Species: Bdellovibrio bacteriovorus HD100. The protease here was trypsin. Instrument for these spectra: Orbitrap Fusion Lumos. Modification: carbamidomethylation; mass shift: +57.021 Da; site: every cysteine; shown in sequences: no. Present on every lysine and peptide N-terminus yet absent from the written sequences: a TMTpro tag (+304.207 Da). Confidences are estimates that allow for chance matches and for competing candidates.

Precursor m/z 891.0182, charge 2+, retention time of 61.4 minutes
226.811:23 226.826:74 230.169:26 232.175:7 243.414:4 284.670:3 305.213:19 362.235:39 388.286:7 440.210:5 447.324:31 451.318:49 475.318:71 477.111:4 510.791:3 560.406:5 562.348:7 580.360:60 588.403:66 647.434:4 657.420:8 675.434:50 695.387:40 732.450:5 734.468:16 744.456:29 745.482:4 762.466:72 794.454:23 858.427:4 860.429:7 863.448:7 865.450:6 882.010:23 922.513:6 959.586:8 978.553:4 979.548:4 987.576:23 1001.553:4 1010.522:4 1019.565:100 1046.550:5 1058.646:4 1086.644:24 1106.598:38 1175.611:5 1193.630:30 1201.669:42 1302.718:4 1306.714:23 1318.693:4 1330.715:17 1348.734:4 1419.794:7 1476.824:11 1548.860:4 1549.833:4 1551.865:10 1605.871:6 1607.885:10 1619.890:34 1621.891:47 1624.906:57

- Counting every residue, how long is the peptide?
  Number of residues: 11.

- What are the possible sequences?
  GILSSPQVDEK
How sure: 99%
Lower-ranked matches: none

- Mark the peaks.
  305.213 tag ion, 362.235 b1, 440.210 internal PQVD, 447.324 a2, 451.318 y1, 475.318 b2, 560.406 a3, 562.348 y2-H2O, 580.360 y2, 588.403 b3, 647.434 a4, 657.420 b4-H2O, 675.434 b4, 695.387 y3, 734.468 a5, 744.456 b5-H2O, 762.466 b5, 794.454 y4, 882.010 prec-H2O++, 922.513 y5, 959.586 a7, 987.576 b7, 1001.553 y6-H2O, 1019.565 y6, 1058.646 a8, 1086.644 b8, 1106.598 y7, 1175.611 y8-H2O, 1193.630 y8, 1201.669 b9, 1302.718 a10, 1306.714 y9, 1330.715 b10, 1419.794 y10